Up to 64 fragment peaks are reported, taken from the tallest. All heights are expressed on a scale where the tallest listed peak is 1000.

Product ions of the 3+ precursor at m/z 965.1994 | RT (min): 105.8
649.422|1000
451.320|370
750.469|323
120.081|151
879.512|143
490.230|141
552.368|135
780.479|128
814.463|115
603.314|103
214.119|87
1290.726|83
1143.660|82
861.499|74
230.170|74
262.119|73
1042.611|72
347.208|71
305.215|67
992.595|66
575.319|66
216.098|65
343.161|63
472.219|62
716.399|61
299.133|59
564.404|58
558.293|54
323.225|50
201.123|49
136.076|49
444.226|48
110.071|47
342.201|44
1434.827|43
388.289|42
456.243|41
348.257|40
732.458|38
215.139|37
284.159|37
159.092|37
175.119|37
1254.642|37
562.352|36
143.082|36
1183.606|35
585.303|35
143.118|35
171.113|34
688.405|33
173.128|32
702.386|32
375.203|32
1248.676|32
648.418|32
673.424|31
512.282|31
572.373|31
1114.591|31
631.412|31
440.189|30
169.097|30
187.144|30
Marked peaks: 451.320 y1+, 552.368 y2+, 649.422 y3+, 750.469 y4+, 879.512 y5+, 992.595 y6+, 262.119 b3+, 375.203 b4+, 490.230 b5+, 603.314 b6+, 716.399 b7+, 1114.591 b11+, 631.412 y3-H2O+, 732.458 y4-H2O+, 861.499 y5-H2O+, 1290.726 y9-H2O+, 472.219 b5-H2O+, 585.303 b6-H2O+, 1183.606 b12-H2O+, 1254.642 b13-H2O+, 347.208 a4+, 575.319 a6+, 688.405 a7+, 143.118 int(GI-CO), 171.113 int(GI), 173.128 int(IS-CO), 187.144 int(LT-CO), 201.123 int(IS), 214.119 int(VN), 215.139 int(LT), 216.098 int(TN), 342.201 int(IDI), 343.161 int(GGID), 120.081 imm(F), 305.215 whole tag
ID: FGGIDILVNNASAISLTNTLETPTK(tmtpro)
Confidence: firm, 99%
Modifications: a TMTpro tag on K25
Elemental formula: C122[13C]7H214N30[15N]2O42
Intensity explained: 72%
Protein match: Hydroxysteroid dehydrogenase-like protein 2 (Hsdl2, Q4V8F9)
Organism: Rattus norvegicus
Measured neutral mass: 2892.576 Da
Order not fixed by the main ion series: F1-G3, V8-A11, S12-T19

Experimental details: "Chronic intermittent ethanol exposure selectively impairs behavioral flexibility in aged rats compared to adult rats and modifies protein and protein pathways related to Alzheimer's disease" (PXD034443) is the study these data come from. The sample was prepared from Rattus norvegicus. Sample details: material: hippocampus; time: young adult (8 weeks old at start); tmt mix: ethanol gavage and water gavage rats; fraction: 9. Digest: trypsin. Spectrometer: Q Exactive HF.